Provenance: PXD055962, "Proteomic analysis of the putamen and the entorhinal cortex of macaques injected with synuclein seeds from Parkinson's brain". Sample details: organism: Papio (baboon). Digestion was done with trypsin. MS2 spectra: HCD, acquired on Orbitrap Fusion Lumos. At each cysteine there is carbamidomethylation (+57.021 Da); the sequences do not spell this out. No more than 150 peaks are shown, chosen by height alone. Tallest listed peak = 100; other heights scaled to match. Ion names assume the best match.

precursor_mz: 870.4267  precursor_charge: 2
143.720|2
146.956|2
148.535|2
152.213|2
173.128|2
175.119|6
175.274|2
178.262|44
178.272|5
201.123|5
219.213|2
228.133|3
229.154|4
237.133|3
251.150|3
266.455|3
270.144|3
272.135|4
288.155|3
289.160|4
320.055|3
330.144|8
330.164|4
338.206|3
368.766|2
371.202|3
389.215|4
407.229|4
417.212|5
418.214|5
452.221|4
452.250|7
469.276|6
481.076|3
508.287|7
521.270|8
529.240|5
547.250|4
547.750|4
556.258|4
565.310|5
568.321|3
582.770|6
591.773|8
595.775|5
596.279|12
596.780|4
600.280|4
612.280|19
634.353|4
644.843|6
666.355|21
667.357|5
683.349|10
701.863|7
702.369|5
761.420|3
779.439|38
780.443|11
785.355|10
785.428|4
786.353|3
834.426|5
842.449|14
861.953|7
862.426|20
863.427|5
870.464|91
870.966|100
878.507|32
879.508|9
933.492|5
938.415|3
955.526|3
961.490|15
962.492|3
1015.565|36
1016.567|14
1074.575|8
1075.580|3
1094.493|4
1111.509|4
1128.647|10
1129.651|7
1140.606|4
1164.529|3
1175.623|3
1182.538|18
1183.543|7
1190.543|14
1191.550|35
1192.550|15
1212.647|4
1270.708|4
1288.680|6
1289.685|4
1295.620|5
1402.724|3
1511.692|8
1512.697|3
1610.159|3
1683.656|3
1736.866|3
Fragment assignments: 229.15 y2; 251.15 b2; 568.32 b5; 683.35 b6; 1111.51 b10; 556.26 b10(2+); 1182.54 b11; 591.77 b11(2+); 1295.62 b12; 1511.69 b14; 547.25 b10-18(2+); 1164.53 b11-18; 582.77 b11-18(2+); 547.75 b10-18(2+) isotope; 1183.54 b11 isotope; 1512.70 b14 isotope
Rank 1: LHFGIDPDDTAITDLP
P(correct): 0.90
Competing matches: -
PTMs: none
Calculated mass: 1738.8414 Da
Precursor error: -1.5 ppm
Intensity explained: 10%
Bond coverage: 7 of 15
Precursor neutral mass: 1738.839 Da